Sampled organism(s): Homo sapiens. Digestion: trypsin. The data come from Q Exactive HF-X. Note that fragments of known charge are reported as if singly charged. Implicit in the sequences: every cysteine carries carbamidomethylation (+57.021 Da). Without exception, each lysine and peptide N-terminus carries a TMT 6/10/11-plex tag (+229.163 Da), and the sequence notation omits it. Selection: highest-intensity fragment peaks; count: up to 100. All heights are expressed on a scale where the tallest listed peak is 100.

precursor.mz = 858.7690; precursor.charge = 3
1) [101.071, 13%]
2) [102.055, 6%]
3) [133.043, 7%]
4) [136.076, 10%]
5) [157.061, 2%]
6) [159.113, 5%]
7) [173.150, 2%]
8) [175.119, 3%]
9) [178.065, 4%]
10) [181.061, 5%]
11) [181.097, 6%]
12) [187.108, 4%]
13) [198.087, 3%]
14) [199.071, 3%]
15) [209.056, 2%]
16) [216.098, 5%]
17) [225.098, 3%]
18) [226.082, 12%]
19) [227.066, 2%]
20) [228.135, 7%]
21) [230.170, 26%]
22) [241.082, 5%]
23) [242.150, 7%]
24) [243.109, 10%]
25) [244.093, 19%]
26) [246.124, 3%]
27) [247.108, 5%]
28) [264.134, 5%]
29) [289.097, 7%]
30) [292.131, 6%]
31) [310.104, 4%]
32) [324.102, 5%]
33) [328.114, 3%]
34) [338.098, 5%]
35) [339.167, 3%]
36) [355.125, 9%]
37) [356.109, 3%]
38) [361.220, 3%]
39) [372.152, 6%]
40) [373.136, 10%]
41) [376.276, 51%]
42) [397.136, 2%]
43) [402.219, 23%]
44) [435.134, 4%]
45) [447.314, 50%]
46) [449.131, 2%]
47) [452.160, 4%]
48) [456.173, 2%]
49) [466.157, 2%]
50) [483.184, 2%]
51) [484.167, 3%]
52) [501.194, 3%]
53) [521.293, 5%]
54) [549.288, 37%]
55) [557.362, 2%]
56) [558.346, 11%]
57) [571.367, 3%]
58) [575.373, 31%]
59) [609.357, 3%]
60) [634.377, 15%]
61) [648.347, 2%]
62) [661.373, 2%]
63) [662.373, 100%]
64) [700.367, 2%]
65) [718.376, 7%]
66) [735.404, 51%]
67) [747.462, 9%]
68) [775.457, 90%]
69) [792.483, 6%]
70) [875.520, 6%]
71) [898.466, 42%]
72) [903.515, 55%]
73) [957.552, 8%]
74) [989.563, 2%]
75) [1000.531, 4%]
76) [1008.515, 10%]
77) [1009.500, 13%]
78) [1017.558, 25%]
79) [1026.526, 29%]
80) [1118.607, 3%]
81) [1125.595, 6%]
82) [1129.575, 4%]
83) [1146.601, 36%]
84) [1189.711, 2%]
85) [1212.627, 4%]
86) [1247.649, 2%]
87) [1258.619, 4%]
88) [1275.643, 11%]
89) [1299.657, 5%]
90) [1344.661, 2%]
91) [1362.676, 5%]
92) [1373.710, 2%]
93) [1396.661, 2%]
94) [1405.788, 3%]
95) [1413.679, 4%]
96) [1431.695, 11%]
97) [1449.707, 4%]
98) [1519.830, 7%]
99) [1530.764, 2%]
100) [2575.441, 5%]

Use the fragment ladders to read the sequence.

The neutral mass is 2573.285 Da for the 3+ precursor at m/z 858.7690.

The y ions, taken from the C-terminus, build up from water plus a proton (19.018):
y1 376.276: +357.258 = K(+229.16)
y2 447.314: +71.038 = A
y3 575.373: +128.059 = Q
y4 735.404: +160.031 = C(+57.02)
y5 898.466: +163.062 = Y
y6 1026.526: +128.060 = Q
y7 1125.595: +99.069 = V
y8 1212.627: +87.032 = S
y9 1299.657: +87.030 = S
MH+ - last y ion: 1274.64 = a gap of unknown composition

b ions, from the N-terminus, starting at a proton (1.007):
b2 402.219: +401.212 = a gap (could be D + G, after taking off the terminal +229.16, in either order)
b3 549.288: +147.069 = F
b4 662.373: +113.085 = L/I
b5 775.457: +113.084 = L/I
b6 903.515: +128.058 = Q
b7 1017.558: +114.043 = N
b8 1146.601: +129.043 = E
b9 1275.643: +129.042 = E
b10 1362.676: +87.033 = S
b11 1449.707: +87.031 = S

Together the steps give <gap 401.212>FLLQNEESSVQYCQAK, with each open stretch written as its mass. L is written for L/I.

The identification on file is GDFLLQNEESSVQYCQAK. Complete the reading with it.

401.212 = (+229.16)-GD (calculated 401.211)
Peptide mass: 2573.284 Da (calculated).

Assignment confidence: 0.99
Fragment matches: 662.373 b4, 775.457 b5, 903.515 b6, 376.276 y1, 735.404 y4, 447.314 y2, 898.466 y5, 549.288 b3, 1146.601 b8, 575.373 y3, 1026.526 y6, 230.170 intact tag, 1017.558 b7, 402.219 b2, 244.093 internal NE, 634.377 a4, 101.071 imm(Q), 1009.500 y6-NH3, 226.082 internal NE-H2O, 558.346 y3-NH3, 1275.643 b9, 1431.695 b11-H2O, 373.136 internal NEE, 136.076 imm(Y), 243.109 internal QN, 747.462 a5, 355.125 internal NEE-H2O, 228.135 internal VQ, 133.043 imm(C(cam)), 718.376 y4-NH3, 242.150 internal LQ, 289.097 internal CQ, 875.520 a6, 102.055 imm(E), 372.152 internal QNE, 292.131 internal QY, 1125.595 y7, 264.134 internal QY-CO, 159.113 internal SV-CO, 1299.657 y9, 216.098 internal NE-CO, 1362.676 b10, 521.293 a3, 324.102 internal YC, 1000.531 b7-NH3, 452.160 internal QYC, 1449.707 b11, 1129.575 b8-NH3, 1212.627 y8, 187.108 internal SV, 1258.619 b9-NH3, 1118.607 a8, 501.194 internal QNEE, 1344.661 b10-H2O, 1530.764 b12-H2O, 1247.649 a9, 557.362 y3-H2O, 989.563 a7